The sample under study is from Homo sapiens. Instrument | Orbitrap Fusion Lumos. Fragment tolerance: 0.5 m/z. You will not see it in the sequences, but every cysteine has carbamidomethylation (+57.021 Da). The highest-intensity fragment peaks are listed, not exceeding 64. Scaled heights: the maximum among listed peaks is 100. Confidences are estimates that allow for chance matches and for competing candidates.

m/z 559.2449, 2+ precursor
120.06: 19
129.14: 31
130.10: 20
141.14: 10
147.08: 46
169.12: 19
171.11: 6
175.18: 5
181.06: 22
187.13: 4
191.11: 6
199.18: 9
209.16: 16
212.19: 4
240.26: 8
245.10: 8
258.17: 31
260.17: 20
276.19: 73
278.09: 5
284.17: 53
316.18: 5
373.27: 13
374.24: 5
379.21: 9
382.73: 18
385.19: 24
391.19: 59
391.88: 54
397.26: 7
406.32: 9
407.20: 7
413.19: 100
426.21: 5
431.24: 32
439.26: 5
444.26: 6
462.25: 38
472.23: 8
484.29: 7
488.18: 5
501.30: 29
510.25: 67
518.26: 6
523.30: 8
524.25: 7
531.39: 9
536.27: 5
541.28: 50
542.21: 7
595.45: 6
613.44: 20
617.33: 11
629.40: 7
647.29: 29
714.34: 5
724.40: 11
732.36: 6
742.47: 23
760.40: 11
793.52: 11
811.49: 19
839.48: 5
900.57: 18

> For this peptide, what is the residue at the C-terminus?
Lysine, i.e. K.

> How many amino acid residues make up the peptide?
Length: 9 residues.

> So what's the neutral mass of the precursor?
By the relation M = (m/z − 1.00728) × 2, M is 1116.475 Da.

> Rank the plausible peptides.
LFIS[+79.9663]ADDEK
Confidence: 99%

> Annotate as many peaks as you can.
mz,ion
147.08,y1
276.19,y2
391.19,y3
541.28,b4
129.14,y1-H2O
488.18,y4-H2O
839.48,y7-H2O
523.30,b4-H2O
629.40,b6-H3PO4
510.25,p-H3PO4²⁺
120.06,immonium F
542.21,b4 13C